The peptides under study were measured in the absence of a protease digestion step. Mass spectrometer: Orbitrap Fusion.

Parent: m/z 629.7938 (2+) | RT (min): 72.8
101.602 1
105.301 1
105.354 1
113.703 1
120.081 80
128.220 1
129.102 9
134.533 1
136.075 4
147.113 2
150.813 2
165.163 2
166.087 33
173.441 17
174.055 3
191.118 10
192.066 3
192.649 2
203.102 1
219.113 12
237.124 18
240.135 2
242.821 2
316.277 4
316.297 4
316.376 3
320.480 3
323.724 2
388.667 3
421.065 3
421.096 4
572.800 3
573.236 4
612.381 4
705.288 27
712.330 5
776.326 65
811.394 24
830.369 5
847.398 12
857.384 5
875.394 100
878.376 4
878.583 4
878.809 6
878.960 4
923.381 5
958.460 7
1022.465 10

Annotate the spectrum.
166.087  y1 +F
237.124  y2 +A
705.288  b6
776.326  b7 +A
388.667  b7++
875.394  b8 +V
1022.465  b9 +F
219.113  y2-H2O
240.135  b2-H2O
573.236  b5-NH3
712.330  b7-CH4SO
811.394  b8-CH4SO
857.384  b8-H2O
958.460  b9-CH4SO
847.398  a8
120.081  imm. F

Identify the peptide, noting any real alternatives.
KEM(ox)NADAVFAF
Confidence: very strong, 99%

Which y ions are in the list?
y1 and y2.

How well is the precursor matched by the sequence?
Using the theoretical m/z of 629.7923, one obtains an error of +2.4 ppm.

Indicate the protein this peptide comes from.
Bifunctional 3'-phosphoadenosine 5'-phosphosulfate synthase 2 (PAPSS2, O95340), residues 398 to 408.

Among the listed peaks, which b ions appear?
b6, b7, b8 and b9.